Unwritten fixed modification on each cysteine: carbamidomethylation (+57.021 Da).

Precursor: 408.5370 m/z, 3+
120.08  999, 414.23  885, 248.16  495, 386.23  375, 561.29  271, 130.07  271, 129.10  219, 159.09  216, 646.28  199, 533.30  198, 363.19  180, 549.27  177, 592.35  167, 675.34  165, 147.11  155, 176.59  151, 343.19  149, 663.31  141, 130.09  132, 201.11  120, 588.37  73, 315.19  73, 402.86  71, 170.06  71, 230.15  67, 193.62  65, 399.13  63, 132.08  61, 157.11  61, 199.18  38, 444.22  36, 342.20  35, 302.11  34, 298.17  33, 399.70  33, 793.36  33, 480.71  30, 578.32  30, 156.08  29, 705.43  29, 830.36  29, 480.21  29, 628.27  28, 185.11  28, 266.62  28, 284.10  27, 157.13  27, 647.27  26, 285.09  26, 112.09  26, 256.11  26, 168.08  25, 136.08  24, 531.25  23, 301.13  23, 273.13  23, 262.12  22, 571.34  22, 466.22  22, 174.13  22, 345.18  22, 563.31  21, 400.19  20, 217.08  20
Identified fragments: 120.08 -> imm F | 414.23 -> b3 | 248.16 -> y2 | 386.23 -> a3 | 561.29 -> b4 | 129.10 -> y1-H2O | 159.09 -> imm W | 646.28 -> y5-NH3 | 533.30 -> a4 | 363.19 -> y3 | 549.27 -> y4 | 675.34 -> b5 | 147.11 -> y1 | 343.19 -> b2 | 663.31 -> y5 | 130.09 -> y1-NH3 | 315.19 -> a2 | 402.86 -> precursor-NH3+++ | 230.15 -> y2-H2O | 302.11 -> internal WD | 793.36 -> y6-NH3 | 480.71 -> b7-NH3++ isotope | 480.21 -> b7-NH3++ | 266.62 -> y4-NH3++ | 112.09 -> imm R-NH3 | 301.13 -> internal NW | 273.13 -> internal NW-CO | 262.12 -> internal FN | 345.18 -> y3-H2O | 217.08 -> internal DT
Candidates:
1. RWAFNWDTK (confidence 0.99)
Mods: none; Theoretical neutral mass: 1222.5883 Da; Matched intensity: 76%; Protein: Hyaluronidase-1 (HYAL1, Q12794); Residues: 136-144; Taxon: Homo sapiens; Measured neutral mass: 1222.589 Da

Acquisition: Sample from Homo sapiens. Fragmentation was carried out by HCD.